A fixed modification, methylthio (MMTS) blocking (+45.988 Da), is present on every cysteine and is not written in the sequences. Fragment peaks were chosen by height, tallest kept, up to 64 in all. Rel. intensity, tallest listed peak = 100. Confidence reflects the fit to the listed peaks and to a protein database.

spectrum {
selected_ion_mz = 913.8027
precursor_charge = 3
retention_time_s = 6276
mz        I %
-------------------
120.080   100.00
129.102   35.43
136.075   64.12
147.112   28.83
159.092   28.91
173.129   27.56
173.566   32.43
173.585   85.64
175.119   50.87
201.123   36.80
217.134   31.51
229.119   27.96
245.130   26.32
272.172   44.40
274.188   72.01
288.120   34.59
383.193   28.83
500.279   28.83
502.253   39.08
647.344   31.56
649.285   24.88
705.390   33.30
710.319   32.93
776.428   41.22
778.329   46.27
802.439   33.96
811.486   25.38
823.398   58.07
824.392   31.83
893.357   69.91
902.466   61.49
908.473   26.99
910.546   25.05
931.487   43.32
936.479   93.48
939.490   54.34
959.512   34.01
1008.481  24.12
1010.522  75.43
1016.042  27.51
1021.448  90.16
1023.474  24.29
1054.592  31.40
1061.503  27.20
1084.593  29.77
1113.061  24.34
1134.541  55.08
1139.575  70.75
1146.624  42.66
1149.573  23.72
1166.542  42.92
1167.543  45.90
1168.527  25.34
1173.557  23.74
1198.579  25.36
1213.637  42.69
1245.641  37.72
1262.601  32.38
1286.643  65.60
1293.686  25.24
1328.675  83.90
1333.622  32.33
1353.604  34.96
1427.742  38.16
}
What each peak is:
175.119: y1 +R
274.188: y2 +V
500.279: y4 +PE
649.285: y5 +C
778.329: y6 +E
893.357: y7 +D
1021.448: y8 +K
1134.541: y9 +L
1262.601: y10 +Q
1333.622: y11 +A
902.466: y15++
710.319: b6
823.398: b7 +L
936.479: b8 +L
1146.624: b10 +PL
1293.686: b11 +F
647.344: b11++
1139.575: y19-H2O++
120.080: imm. F
Best candidate: DNTIEHLLPLFLAQLKDECPEVR (prob. 99%)
Chemical formula: C121H195N31O37S2; Share of listed intensity explained: 38%; Protein: Serine/threonine-protein phosphatase 2A 65 kDa regulatory subunit A alpha isoform (Ppp2r1a, Q76MZ3); Precursor neutral mass: 2738.386 Da

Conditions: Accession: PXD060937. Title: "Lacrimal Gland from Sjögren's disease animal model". The sample comes from Mus musculus. Sample conditions: material: lacrimal gland; strain: NOR/LtJ (NOD-derived); health: Sjögren's disease model (dry eye); time: 38 weeks of age; extract: urea lysate, S-Trap tryptic digest. Peptides were produced with trypsin as the protease. Spectra from Orbitrap Fusion ETD, fragmentation method HCD.